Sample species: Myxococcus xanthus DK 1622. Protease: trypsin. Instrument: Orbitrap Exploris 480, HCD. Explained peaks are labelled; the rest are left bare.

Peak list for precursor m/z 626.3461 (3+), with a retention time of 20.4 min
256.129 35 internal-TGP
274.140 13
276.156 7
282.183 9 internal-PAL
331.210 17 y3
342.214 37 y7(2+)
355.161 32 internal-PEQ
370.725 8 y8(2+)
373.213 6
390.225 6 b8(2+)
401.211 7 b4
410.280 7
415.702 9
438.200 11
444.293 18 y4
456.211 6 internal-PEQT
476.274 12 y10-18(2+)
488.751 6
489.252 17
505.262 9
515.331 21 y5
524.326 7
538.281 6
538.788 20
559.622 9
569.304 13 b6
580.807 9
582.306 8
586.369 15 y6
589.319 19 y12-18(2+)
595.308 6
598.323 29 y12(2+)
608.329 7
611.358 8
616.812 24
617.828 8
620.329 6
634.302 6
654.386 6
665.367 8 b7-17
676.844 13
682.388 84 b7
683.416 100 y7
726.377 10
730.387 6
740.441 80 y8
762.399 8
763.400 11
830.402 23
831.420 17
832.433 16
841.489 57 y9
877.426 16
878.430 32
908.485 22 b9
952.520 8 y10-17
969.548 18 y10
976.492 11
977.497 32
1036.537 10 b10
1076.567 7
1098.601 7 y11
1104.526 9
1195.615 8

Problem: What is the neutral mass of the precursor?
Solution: A neutral mass of 1876.016 Da follows from (m/z − 1.00728) × 3.

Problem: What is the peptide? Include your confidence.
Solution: ASNKPALPEQTGPAALGVR (confident, 99%)

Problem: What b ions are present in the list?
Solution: b4, b6, b7, b8, b9 and b10.

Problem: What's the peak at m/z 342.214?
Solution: Peak m/z 342.214 -> y7(2+): the last 7 residues (PAALGVR), charge 2+.